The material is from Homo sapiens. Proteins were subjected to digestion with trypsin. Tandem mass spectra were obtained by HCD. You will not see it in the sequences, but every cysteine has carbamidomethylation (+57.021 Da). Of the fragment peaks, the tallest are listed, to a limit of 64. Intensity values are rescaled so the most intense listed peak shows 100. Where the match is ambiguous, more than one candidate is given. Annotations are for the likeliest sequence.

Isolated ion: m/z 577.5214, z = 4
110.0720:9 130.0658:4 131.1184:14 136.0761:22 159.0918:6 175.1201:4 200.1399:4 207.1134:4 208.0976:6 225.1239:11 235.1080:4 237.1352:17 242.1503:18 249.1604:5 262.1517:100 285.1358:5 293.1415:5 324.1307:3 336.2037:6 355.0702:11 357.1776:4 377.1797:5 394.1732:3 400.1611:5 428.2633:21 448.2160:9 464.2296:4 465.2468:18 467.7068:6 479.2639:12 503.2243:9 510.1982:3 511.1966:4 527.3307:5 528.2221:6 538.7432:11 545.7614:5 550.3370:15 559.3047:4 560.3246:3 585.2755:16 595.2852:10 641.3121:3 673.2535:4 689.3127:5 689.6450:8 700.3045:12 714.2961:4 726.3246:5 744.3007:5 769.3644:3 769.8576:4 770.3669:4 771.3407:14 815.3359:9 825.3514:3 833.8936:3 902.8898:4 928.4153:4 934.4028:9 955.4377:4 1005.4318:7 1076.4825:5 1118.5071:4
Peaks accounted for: 175.1201 y1 +R, 262.1517 y2 +S, 377.1797 y3 +D, 448.2160 y4 +A, 585.2755 y5 +H, 293.1415 y5^2+, 700.3045 y6 +D, 771.3407 y7 +A, 934.4028 y8 +Y, 467.7068 y8^2+, 503.2243 y9^2+ +A, 1076.4825 y10 +A, 538.7432 y10^2+, 595.2852 y11^2+ +L, 769.8576 y13^2+ +WY, 833.8936 y14^2+ +Q, 689.3127 y17^3+ +DFH, 242.1503 b2 +LQ, 357.1776 b3 +D, 641.3121 b5 +FH, 769.3644 b6 +Q, 955.4377 b7 +W, 1118.5071 b8 +Y, 225.1239 b2-NH3, 207.1134 AY-CO internal, 235.1080 AY internal, 285.1358 FH internal, 324.1307 ADH internal, 400.1611 DFH internal, 528.2221 QDFH internal, 110.0720 H immonium, 136.0761 Y immonium, 159.0918 W immonium, 689.6450 y17^3+ isotope
Leading candidate: LQDFHQWYLAAYADHADSR, high
Modified residues: none
Precursor error: +2.6 ppm
Matched intensity: 62%
Cleavages seen: 16 of 18
Protein: Condensin-2 complex subunit H2 (NCAPH2, Q6IBW4)
Position in protein: 359-377
Precursor neutral mass: 2306.056 Da
Stretches of unproven order: L1-Q2, F4-H5